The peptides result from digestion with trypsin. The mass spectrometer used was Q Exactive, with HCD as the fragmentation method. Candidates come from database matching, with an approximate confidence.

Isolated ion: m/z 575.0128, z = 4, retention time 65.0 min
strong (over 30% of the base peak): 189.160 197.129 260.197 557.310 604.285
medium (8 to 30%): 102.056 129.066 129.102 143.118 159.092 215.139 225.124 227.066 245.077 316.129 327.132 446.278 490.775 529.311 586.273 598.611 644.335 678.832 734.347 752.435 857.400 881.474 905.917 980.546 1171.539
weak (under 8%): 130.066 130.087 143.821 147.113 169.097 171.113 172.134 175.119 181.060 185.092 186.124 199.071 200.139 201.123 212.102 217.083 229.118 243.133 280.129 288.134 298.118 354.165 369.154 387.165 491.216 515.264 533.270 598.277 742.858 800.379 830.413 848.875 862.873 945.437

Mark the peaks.
  604.285 y14+++
  215.139 a2+
  102.056 a1+
  1171.539 y9+
  529.311 y4+
  129.102 y1-H2O+
  857.400 y13++
  586.273 y9++
  225.124 b2-H2O+
  644.335 y5+
  734.347 y11-NH3++
  159.092 imm W
  327.132 internal-DPN
  905.917 y14++
  678.832 y10++
  800.379 y12++
  830.413 y6+
  147.113 y1+
  945.437 y7+
  130.087 y1-NH3+
  243.133 b2+
  848.875 y13-NH3++
  742.858 y11++
  354.165 b3-H2O+

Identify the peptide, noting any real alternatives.
EIEDPNDQK(+57.02)PEDWDERPK
How sure: probable

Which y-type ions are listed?
y1, y4, y5, y6, y7, y9, y10, y11, y12, y13 and y14.

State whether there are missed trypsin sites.
None present.

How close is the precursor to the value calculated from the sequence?
m/z calculated: 575.0134. Resulting error: -1.0 ppm.